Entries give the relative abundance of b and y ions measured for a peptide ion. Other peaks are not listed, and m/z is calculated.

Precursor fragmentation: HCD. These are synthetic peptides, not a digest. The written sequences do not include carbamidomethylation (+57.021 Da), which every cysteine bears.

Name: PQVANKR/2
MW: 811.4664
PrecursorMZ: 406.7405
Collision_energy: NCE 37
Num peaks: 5
175.119 999 y1
226.119 230 b2
488.294 212 y4
587.362 788 y5
715.421 671 y6

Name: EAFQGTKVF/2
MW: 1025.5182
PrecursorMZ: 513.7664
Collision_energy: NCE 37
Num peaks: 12
166.086 999 y1
201.087 772 b2
265.155 165 y2
340.192 58 y6^2+
348.155 67 b3
393.250 373 y3
494.297 71 y4
551.319 578 y5
679.377 105 y6
826.446 195 y7
861.446 62 b8
897.483 42 y8

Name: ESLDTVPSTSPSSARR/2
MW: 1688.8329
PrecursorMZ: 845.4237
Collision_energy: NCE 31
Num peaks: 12
175.119 585 y1
217.082 259 b2
330.166 175 b3
445.193 155 b4
523.273 999 y10^2+
546.241 167 b5
572.807 126 y11^2+
623.331 873 y12^2+
645.309 80 b6
673.374 133 y6
760.406 79 y7
1045.538 637 y10

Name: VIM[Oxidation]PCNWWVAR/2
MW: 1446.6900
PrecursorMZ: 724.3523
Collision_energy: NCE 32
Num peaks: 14
175.119 48 y1
213.160 247 b2
246.156 59 y2
345.224 49 y3
360.195 190 b3
496.232 11 y7^2+
531.304 63 y4
544.758 139 y8^2+
618.276 81 y9^2+
717.383 42 y5
831.426 61 y6
991.457 64 y7
1088.509 999 y8
1235.545 62 y9

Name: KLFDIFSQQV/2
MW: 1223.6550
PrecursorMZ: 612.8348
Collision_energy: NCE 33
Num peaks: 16
118.086 171 y1
242.186 77 b2
246.145 345 y2
374.203 35 y3
382.721 30 b6^2+
389.255 194 b3
426.237 61 b7^2+
490.266 40 b8^2+
504.282 349 b4
554.295 18 b9^2+
608.304 48 y5
617.366 999 b5
764.434 780 b6
851.466 338 b7
979.525 428 b8
1107.583 114 b9

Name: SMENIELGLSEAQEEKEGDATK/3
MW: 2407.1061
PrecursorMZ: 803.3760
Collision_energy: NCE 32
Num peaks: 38
147.113 235 y1
219.080 858 b2
248.160 277 y2
319.198 403 y3
348.122 327 b3
374.695 14 y7^2+
434.225 47 y4
462.165 388 b4
491.246 300 y5
503.738 12 y9^2+
567.767 36 y10^2+
575.249 247 b5
603.286 212 y11^2+
620.289 261 y6
667.807 125 y12^2+
704.292 55 b6
711.323 509 y13^2+
748.384 262 y7
767.865 222 y14^2+
796.376 999 y15^2+
817.376 30 b7
852.918 586 y16^2+
877.426 204 y8
917.439 596 y17^2+
973.981 150 y18^2+
1006.469 254 y9
1031.003 132 y19^2+
1095.524 120 y20^2+
1134.527 205 y10
1161.044 11 y21^2+
1205.564 307 y11
1274.593 15 b12
1334.607 176 y12
1421.639 387 y13
1534.723 53 y14
1591.745 175 y15
1704.829 57 y16
1833.871 22 y17

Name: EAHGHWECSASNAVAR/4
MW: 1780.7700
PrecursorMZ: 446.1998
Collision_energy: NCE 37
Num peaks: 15
175.119 468 y1
246.156 999 y2
338.146 68 b3
345.224 511 y3
359.656 59 b6^2+
395.167 24 b4
416.262 294 y4
424.178 156 b7^2+
504.193 92 b8^2+
530.305 85 y5
532.226 127 b5
547.709 78 b9^2+
617.337 71 y6
718.306 124 b6
847.348 115 b7

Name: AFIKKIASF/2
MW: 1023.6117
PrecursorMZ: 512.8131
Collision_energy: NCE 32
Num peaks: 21
166.086 639 y1
219.113 999 b2
253.118 719 y2
324.155 61 y3
332.197 113 b3
347.218 38 y6^2+
351.239 22 b6^2+
386.758 41 b7^2+
403.760 693 y7^2+
430.274 97 b8^2+
437.239 39 y4
460.292 32 b4
477.295 677 y8^2+
565.334 475 y5
588.387 113 b5
693.429 929 y6
701.471 215 b6
772.508 238 b7
806.513 599 y7
859.540 67 b8
953.582 30 y8

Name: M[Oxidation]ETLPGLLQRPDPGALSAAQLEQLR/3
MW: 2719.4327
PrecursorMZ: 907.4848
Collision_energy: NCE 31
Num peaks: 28
175.119 26 y1
277.085 220 b2
378.133 191 b3
416.262 23 y3
491.217 28 b4
545.304 17 y4
658.388 16 y5
677.378 8 y13^2+
758.375 10 b7
783.418 6 y15^2+
786.447 22 y6
857.484 31 y7
861.468 16 y16^2+
871.459 8 b8
925.498 31 y17^2+
928.521 24 y8
982.040 68 y18^2+
999.518 7 b9
1015.553 34 y9
1067.092 48 y20^2+
1115.619 999 y21^2+
1128.637 16 y10
1172.161 84 y22^2+
1222.685 88 y23^2+
1287.206 10 y24^2+
1353.749 187 y13
1367.699 8 b12
1565.828 11 y15